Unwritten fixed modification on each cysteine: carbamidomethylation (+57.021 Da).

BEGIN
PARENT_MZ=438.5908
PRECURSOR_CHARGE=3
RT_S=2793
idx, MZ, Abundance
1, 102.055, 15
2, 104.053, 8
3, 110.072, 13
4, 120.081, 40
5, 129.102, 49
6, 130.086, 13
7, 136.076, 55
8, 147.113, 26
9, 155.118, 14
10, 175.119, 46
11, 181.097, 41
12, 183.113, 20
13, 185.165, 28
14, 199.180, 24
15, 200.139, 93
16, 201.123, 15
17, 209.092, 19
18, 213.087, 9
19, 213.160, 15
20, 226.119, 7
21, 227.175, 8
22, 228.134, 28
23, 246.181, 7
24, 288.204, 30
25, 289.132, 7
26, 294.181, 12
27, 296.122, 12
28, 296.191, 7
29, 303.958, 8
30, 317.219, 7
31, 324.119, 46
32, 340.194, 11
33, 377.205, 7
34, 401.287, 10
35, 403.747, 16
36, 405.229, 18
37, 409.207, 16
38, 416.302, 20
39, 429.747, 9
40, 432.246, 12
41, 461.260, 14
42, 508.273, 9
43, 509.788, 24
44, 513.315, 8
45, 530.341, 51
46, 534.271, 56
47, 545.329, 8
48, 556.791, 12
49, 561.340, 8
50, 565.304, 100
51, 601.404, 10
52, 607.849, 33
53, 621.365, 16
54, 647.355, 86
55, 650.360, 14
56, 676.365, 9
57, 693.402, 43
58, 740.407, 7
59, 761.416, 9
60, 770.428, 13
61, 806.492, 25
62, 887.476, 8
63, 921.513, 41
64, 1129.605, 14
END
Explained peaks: 136.076 -> immonium Y, 175.119 -> y1+, 181.097 -> internal T(-h2o)P, 185.165 -> a2+, 200.139 -> y3-NH3++, 213.087 -> internal PD, 213.160 -> b2+, 288.204 -> y2+, 294.181 -> internal LT(-h2o)P, 296.122 -> internal T(-h2o)PD, 296.191 -> b3+, 340.194 -> y8+++, 403.747 -> y6++, 409.207 -> internal LT(-h2o)PD, 416.302 -> y3+, 461.260 -> y7++, 508.273 -> b5+, 509.788 -> y8++, 513.315 -> y4-NH3+, 530.341 -> y4+, 607.849 -> y10++, 621.365 -> b6+, 693.402 -> y5+, 806.492 -> y6+, 921.513 -> y7+
Leading candidate: VLT(-h2o)PDLYNKLR (probable)
Calculated monoisotopic mass: 1312.7503 Da
Mass error: +0.2 ppm
Taxon: Mus musculus
Measured neutral mass: 1312.751 Da
Order not fixed by the main ion series: none

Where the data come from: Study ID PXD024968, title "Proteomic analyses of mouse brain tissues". Species of origin: Mus musculus. Cleaved with trypsin. Fragmentation was carried out by HCD, with Q Exactive HF as the instrument.